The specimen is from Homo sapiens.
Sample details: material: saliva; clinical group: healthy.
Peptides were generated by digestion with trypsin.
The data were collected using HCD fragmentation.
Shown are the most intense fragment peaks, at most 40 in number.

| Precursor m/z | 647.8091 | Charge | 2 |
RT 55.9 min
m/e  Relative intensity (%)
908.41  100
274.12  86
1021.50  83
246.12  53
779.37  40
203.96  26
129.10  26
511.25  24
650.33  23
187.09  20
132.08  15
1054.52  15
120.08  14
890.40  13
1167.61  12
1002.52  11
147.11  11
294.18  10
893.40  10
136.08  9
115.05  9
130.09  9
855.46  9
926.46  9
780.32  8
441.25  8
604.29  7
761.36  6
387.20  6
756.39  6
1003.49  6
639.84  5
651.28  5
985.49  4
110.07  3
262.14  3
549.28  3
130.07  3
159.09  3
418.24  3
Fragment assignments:
147.11	y1 +K
262.14	y2 +D
418.24	y3 +R
549.28	y4 +M
650.33	y5 +T
779.37	y6 +E
908.41	y7 +E
1021.50	y8 +I
511.25	y8++
604.29	y9++ +W
274.12	b2 +SW
387.20	b3 +I
129.10	y1-H2O
130.09	y1-NH3
761.36	y6-H2O
890.40	y7-H2O
1003.49	y8-H2O
246.12	a2
159.09	Imm-W
Peptide call: SWIEETMRDK, probability 99%
Modifications: none
Formula: C55H87N15O19S
Calculated mass: 1293.6023 Da
Precursor error: +1.0 ppm
Matched intensity: 71%
Bond coverage: 9 of 9
Source protein: Kallikrein-14 (KLK14, Q9P0G3)
Neutral mass: 1293.604 Da
Stretches of unproven order: none